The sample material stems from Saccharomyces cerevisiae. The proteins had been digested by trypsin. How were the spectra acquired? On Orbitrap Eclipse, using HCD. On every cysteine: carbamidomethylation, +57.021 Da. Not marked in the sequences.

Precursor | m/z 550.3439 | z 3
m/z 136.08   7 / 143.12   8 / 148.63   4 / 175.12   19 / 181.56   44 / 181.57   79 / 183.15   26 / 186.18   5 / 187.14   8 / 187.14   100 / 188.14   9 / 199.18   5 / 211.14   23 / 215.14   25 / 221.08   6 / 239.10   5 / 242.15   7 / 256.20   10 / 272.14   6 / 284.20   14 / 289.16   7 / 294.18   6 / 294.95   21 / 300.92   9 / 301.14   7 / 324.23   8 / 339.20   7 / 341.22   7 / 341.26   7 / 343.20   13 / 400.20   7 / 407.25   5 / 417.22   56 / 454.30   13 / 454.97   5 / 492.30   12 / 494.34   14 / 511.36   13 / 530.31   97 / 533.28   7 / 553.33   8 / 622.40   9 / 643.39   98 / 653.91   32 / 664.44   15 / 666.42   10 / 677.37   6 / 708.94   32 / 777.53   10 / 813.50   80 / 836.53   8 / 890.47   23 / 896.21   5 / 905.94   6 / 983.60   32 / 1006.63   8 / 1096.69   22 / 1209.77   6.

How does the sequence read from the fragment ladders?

The precursor is at m/z 550.3439, its charge is 3+, and its neutral mass is 1648.010 Da.

Start at 19.018 (water plus a proton) and follow the y series from the C-terminus:
y1 175.12: +156.10 = R
y2 289.16: +114.04 = N
y3 417.22: +128.06 = Q
y4 530.31: +113.09 = L/I
y5 643.39: +113.08 = L/I
y 813.50: +170.11 = a mass that would fit A + V, or G + L/I
y 983.60: +170.10 = a mass that would fit A + V, or G + L/I
y 1096.69: +113.09 = L/I
y 1209.77: +113.08 = L/I
Remainder from the last y ion to MH+: 439.25 = an unresolved gap

b series, N-terminal end first, starting from the mass of a proton (1.007):
b2 215.14: +214.13 = a mass that would fit L/I + T
b3 343.20: +128.06 = Q
b5 553.33: +210.13 = a mass that would fit L/I + P
b6 666.42: +113.09 = L/I
b 836.53: +170.11 = a mass that would fit A + V, or G + L/I
b 1006.63: +170.10 = a mass that would fit A + V, or G + L/I

The complement of y 1209.77 lies 97.05 from b 343.20: P

So far the sequence reads [214.13]QPLL[170.11][170.10]LLQNR, with masses in place of the unread parts. L stands for leucine or isoleucine, which have the same mass.

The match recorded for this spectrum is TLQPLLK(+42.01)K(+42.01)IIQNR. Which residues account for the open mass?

TL weighs 214.132, for the gap of 214.13.
K(+42.01) weighs 170.106, for the gap of 170.11.
K(+42.01) weighs 170.106, for the gap of 170.10.
The whole peptide comes to 1648.004 Da, against 1648.010 measured.

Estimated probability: 90%
Peaks accounted for:
175.12 → y1
289.16 → y2
417.22 → y3
530.31 → y4
643.39 → y5
813.50 → y6
407.25 → y6 2+
983.60 → y7
492.30 → y7 2+
1096.69 → y8
1209.77 → y9
653.91 → y10 2+
215.14 → b2
343.20 → b3
553.33 → b5
666.42 → b6
836.53 → b7
1006.63 → b8
272.14 → y2-NH3
400.20 → y3-NH3
187.14 → a2
183.15 → PL-CO internal
211.14 → PL internal
242.15 → LQ internal
256.20 → LK(+42.01)-CO internal
284.20 → LK(+42.01) internal
324.23 → PLL internal
339.20 → LQP internal
341.22 → K(+42.01)K(+42.01) internal
454.30 → LK(+42.01)K(+42.01) internal
494.34 → PLLK(+42.01) internal
664.44 → PLLK(+42.01)K(+42.01) internal
777.53 → PLLK(+42.01)K(+42.01)I internal
143.12 → imm(K(ac))